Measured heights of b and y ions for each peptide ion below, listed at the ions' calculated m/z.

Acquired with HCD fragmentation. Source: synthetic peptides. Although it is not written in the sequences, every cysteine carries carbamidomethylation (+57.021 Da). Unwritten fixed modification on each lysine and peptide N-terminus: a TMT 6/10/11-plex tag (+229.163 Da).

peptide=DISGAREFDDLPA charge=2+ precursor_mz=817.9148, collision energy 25
187.11(22) [y2]
300.19(2) [y3]
345.20(7) [b1]
415.24(1) [b6^2]
458.28(3) [b2]
479.76(1) [b7^2]
545.31(1) [b3]
553.30(1) [b8^2]
610.81(31) [b9^2]
668.32(100) [b10^2]
724.86(50) [b11^2]
773.39(10) [b12^2]
1177.55(2) [y11]
1290.63(3) [y12]
1335.64(3) [b10]
1448.72(7) [b11]

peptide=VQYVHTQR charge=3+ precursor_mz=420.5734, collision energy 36
175.12(22) [y1]
271.15(14) [y4^2]
303.18(12) [y2]
329.24(37) [b1]
404.23(38) [y3]
457.30(100) [b2]
541.28(47) [y4]
620.36(49) [b3]
640.35(10) [y5]
719.43(11) [b4]
803.42(7) [y6]

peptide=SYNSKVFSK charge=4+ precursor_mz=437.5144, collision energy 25
232.16(3) [y2^2]
305.69(9) [y3^2]
376.28(48) [y1]
463.31(100) [y2]
480.27(52) [b2]
519.80(86) [b5^2]
533.85(25) [y5^2]
569.34(33) [b6^2]
577.37(23) [y6^2]
594.31(6) [b3]
610.38(94) [y3]
634.39(25) [y7^2]
709.44(23) [y4]

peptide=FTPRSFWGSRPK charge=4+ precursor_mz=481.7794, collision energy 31
237.17(30) [y2^2]
358.73(4) [y4^2]
366.22(27) [b4^2]
376.28(41) [y1]
377.24(17) [b1]
387.25(39) [y5^2]
409.74(5) [b5^2]
473.33(100) [y2]
478.29(38) [b2]
480.28(62) [y6^2]
482.94(11) [y10^3]
483.27(21) [b6^2]
484.60(60) [b10^3]
516.63(8) [y11^3]
516.95(18) [b11^3]
553.82(41) [y7^2]
576.31(21) [b7^2]
597.34(66) [y8^2]
604.82(32) [b8^2]
648.34(20) [b9^2]

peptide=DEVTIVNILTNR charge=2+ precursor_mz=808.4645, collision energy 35
175.12(65) [y1]
289.16(10) [y2]
345.20(73) [b1]
390.21(18) [y3]
474.24(100) [b2]
503.29(23) [y4]
573.31(60) [b3]
616.38(12) [y5]
674.36(69) [b4]
730.42(28) [y6]
787.44(87) [b5]
829.49(37) [y7]
886.51(53) [b6]
942.57(20) [y8]
1000.55(84) [b7]
1043.62(71) [y9]
1113.64(26) [b8]
1142.69(47) [y10]
1271.73(37) [y11]